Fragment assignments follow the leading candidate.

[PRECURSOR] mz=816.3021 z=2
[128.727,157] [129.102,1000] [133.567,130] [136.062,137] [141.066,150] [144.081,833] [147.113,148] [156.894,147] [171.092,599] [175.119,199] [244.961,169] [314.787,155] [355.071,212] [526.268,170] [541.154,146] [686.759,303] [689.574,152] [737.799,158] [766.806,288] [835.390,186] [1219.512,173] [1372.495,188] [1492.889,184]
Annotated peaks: no ion series assigned
Sequences that fit: not identified
Observed mass: 1630.590 Da

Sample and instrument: The sample was sourced from Homo sapiens. Experimental condition: material: cultured cells (cell line). Acquired on Q Exactive HF.